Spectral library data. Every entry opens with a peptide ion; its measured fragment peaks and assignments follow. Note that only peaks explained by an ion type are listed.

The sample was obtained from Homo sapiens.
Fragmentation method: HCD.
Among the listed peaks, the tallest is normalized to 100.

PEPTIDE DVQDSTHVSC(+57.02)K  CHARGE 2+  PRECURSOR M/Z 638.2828
101.071(31) = Imm-Q, 110.071(18) = Imm-H, 129.102(26) = y1-H2O, 130.086(17) = y1-NH3, 147.112(16) = y1, 187.107(100) = a2, 215.102(25) = b2, 244.092(17) = int QD,
307.144(10) = y2, 394.173(32) = y3, 493.242(11) = y4, 522.232(18) = y9-H2O(2+), 522.724(44) = y9-NH3(2+), 531.235(15) = y9(2+), 630.299(17) = y5, 818.378(19) = y7,
933.406(23) = y8, 1044.443(12) = y9-NH3
Confidence in the match: 99%

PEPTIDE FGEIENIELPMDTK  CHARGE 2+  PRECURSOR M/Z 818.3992
120.081(28) = Imm-F, 129.102(19) = y1-H2O, 187.071(9) = int GE, 205.097(29) = b2, 215.139(11) = int EI-CO, 243.132(12) = int EI, 248.159(20) = y2, 300.154(11) = int GEI,
334.138(57) = b3, 344.127(12) = int PMD, 357.177(12) = int IEN, 363.186(10) = y3, 573.267(9) = y5-H2O, 591.279(100) = y5, 704.363(23) = y6, 815.397(9) = y7-H2O,
833.406(36) = y7, 946.491(14) = y8, 1060.528(22) = y9, 1189.575(24) = y10, 1302.650(9) = y11
Confidence in the match: 99%

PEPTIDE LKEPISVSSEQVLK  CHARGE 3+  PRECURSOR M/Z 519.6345
129.102(35) = y1-H2O, 130.086(10) = y1-NH3, 147.112(24) = y1, 159.112(22) = int SV-CO, 183.112(16) = int IS-H2O, 187.107(10) = int SV, 201.123(29) = int IS, 242.186(14) = b2,
260.197(12) = y2, 345.139(10) = int SEQ, 359.263(10) = y3, 371.228(10) = b3, 432.170(11) = int SSEQ, 468.281(9) = b4, 487.322(10) = y4, 616.363(17) = y5,
650.385(13) = b6-H2O, 668.395(25) = b6, 703.396(35) = y6, 790.428(100) = y7, 889.495(10) = y8, 976.529(12) = y9
Confidence in the match: 99%